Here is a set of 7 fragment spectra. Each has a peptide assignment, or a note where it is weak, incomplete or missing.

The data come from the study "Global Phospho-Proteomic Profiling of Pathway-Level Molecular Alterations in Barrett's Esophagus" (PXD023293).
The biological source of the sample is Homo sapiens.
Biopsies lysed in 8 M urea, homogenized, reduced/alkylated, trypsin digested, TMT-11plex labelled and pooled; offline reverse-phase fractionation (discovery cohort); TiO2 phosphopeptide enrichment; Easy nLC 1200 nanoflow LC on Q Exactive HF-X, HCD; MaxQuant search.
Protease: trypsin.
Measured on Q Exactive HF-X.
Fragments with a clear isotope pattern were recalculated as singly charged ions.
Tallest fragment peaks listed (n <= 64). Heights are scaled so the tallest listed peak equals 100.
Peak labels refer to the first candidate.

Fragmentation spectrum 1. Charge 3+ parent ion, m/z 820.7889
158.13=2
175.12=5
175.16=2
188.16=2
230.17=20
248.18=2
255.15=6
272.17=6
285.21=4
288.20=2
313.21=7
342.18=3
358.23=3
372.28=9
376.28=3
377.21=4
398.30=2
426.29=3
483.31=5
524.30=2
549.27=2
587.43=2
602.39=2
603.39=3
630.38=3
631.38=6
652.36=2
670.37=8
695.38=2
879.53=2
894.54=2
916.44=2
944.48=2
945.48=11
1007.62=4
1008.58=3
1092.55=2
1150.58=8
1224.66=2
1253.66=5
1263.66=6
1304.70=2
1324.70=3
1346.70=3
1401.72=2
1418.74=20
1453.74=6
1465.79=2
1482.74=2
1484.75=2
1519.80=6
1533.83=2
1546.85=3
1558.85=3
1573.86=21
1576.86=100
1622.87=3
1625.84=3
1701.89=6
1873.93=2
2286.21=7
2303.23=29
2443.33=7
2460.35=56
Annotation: 175.12 = y(1); 894.54 = y(5); 1007.62 = y(6); 1873.93 = y(13); 587.43 = b(1); 879.53 = b(3); 1008.58 = b(4); 1253.66 = b(6); 1324.70 = b(7); 1453.74 = b(8); 2460.35 = precursor; 230.17 = tag ion
Call: [+229.1629]-K[+229.1629]YEEMNAEISQFK[+229.1629]R (probable, 90%)
PTMs: a TMT 6/10/11-plex tag on the N-terminus, a TMT 6/10/11-plex tag on K1 and a TMT 6/10/11-plex tag on K13
Calculated mass: 2459.3451 Da
Protein match: Guanylate-binding protein 6 (GBP6, Q6ZN66)
Location: 567-580

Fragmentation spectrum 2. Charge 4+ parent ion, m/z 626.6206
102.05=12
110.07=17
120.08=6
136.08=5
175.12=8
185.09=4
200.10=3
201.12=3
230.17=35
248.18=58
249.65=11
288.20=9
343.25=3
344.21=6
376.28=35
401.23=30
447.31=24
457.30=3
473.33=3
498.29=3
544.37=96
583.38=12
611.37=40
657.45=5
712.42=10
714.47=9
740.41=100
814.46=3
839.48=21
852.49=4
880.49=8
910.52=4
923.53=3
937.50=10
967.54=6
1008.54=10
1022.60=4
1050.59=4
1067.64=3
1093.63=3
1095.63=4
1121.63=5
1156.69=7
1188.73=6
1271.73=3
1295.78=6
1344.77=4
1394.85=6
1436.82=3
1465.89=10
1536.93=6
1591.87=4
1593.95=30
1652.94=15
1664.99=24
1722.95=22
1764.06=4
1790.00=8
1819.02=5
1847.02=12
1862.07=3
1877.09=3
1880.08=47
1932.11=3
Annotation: 175.12 = y(1); 288.20 = y(2); 1593.95 = y(13); 1664.99 = y(14); 839.48 = b(5); 910.52 = b(6); 120.08 = F immonium; 136.08 = Y immonium; 230.17 = tag ion
Call: [+229.1629]-VVYFTATFPYLM[+15.9949]LVVLLIR (uncertain, 45%)

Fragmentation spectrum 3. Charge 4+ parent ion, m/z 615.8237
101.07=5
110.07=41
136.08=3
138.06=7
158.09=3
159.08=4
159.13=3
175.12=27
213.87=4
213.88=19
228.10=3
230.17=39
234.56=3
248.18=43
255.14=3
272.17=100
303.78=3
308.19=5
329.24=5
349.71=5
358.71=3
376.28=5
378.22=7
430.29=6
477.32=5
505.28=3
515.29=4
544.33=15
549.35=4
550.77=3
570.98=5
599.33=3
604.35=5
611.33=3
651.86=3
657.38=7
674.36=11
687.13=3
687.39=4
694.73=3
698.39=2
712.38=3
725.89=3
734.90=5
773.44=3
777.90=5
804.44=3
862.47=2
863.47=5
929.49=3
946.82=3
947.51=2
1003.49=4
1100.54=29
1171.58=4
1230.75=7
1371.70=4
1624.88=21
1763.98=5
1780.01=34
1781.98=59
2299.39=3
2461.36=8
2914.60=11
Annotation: 175.12 = y(1); 272.17 = y(2); 1371.70 = y(11); 430.29 = b(2); 544.33 = b(3); 773.44 = b(6); 158.09 = y(1)-NH3; 255.14 = y(2)-NH3; 929.49 = b(8)-H2O; 611.33 = precursor-H2O^4+; 657.38 = int(SDK[+229.1629]P); 230.17 = tag ion
Call: [+229.1629]-TVNATGSSAAPGSSDK[+229.1629]PSDPR (probable, 90%)
PTMs: a TMT 6/10/11-plex tag on the N-terminus and a TMT 6/10/11-plex tag on K16
Calculated mass: 2459.2658 Da
Protein match: Zinc finger CCCH domain-containing protein 4 (ZC3H4, Q9UPT8)
Location: 1052-1072

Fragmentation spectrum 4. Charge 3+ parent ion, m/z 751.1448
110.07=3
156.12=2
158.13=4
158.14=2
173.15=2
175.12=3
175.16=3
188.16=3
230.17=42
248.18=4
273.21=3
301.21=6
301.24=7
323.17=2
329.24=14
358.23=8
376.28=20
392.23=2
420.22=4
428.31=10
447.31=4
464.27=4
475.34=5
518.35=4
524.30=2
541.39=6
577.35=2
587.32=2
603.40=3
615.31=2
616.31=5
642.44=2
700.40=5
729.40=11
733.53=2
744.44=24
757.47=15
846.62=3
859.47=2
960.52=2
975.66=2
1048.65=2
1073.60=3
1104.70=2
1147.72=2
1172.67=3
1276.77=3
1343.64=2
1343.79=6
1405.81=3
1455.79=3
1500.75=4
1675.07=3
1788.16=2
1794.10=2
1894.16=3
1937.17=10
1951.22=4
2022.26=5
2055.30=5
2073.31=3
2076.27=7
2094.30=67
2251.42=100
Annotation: 376.28 = y(1); 733.53 = y(2); 846.62 = y(3); 975.66 = y(4); 1104.70 = y(5); 1675.07 = y(8); 1788.16 = y(9); 1951.22 = y(10); 301.21 = b(1); 464.27 = b(2); 577.35 = b(3); 1048.65 = b(5); 1147.72 = b(6); 1276.77 = b(7); 1405.81 = b(8); 273.21 = a(1); 2251.42 = precursor; 230.17 = tag ion
Call: [+229.1629]-AYINK[+229.1629]VEELK[+229.1629]K[+229.1629] (probable, 90%)
PTMs: a TMT 6/10/11-plex tag on the N-terminus, a TMT 6/10/11-plex tag on K5, a TMT 6/10/11-plex tag on K10 and a TMT 6/10/11-plex tag on K11
Calculated mass: 2250.4123 Da
Protein match: Acyl-CoA-binding protein (DBI, P07108)
Location: 73-83

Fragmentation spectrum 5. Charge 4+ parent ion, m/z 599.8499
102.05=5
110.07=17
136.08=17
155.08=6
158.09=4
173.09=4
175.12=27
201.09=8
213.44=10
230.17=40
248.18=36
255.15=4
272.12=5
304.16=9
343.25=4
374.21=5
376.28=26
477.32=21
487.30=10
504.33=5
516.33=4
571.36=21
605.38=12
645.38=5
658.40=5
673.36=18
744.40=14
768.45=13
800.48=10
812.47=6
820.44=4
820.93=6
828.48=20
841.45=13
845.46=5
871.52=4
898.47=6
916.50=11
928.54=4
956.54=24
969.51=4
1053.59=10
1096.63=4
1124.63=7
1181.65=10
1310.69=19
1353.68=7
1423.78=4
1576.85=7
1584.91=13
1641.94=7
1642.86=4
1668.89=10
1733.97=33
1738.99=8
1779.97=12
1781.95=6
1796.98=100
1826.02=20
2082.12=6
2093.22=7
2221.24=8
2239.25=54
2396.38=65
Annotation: 175.12 = y(1); 304.16 = y(2); 1584.91 = y(10); 1641.94 = y(11); 1738.99 = y(12); 1826.02 = y(13); 343.25 = b(1); 571.36 = b(3); 658.40 = b(4); 812.47 = b(6); 2093.22 = b(14); 158.09 = y(1)-NH3; 2396.38 = precursor; 102.05 = E immonium; 230.17 = tag ion
Call: [+229.1629]-LLDSPGPPK[+229.1629]GEK[+229.1629]GEER (probable, 90%)
PTMs: a TMT 6/10/11-plex tag on the N-terminus, a TMT 6/10/11-plex tag on K9 and a TMT 6/10/11-plex tag on K12
Calculated mass: 2395.3680 Da
Protein match: Transcription elongation factor A protein 3 (TCEA3, O75764)
Location: 78-93

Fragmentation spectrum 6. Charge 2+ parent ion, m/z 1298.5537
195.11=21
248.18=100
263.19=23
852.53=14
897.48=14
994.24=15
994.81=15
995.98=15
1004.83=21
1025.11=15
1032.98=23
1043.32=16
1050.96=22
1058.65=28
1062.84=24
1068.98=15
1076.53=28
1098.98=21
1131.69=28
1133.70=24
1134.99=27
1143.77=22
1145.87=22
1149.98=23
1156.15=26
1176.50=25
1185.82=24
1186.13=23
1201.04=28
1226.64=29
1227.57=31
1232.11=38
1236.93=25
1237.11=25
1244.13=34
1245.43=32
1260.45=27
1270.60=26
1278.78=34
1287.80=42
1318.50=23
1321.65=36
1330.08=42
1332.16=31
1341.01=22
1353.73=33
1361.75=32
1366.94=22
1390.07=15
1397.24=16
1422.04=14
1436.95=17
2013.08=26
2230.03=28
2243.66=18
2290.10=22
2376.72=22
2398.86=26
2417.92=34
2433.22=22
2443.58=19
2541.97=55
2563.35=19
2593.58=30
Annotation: 1227.57 = b(8)
Call: [+229.1629]-ENPFAEYM[+15.9949]WMENEEDFNR (uncertain, 55%); else [+229.1629]-ENPFAEYMWM[+15.9949]ENEEDFNR (outside chance, 5%)

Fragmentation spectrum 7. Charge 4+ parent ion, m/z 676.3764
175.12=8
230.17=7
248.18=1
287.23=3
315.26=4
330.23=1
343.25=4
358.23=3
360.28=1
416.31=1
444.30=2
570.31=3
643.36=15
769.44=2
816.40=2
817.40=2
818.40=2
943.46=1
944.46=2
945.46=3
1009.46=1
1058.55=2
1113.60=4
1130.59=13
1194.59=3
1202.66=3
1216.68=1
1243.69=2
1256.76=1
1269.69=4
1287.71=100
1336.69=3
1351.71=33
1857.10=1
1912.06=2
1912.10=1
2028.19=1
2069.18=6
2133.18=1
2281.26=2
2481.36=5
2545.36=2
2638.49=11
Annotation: 2133.18 = y(12); 358.23 = b(1); 570.31 = b(3); 1256.76 = y(7)-CH4SO; 1857.10 = y(10)-CH4SO; 2069.18 = y(12)-CH4SO; 2281.26 = y(14)-CH4SO; 330.23 = a(1); 230.17 = tag ion
Call: [+229.1629]-QPDPDENK[+229.1629]PM[+15.9949]EDK[+229.1629]VK[+229.1629] (uncertain, 60%)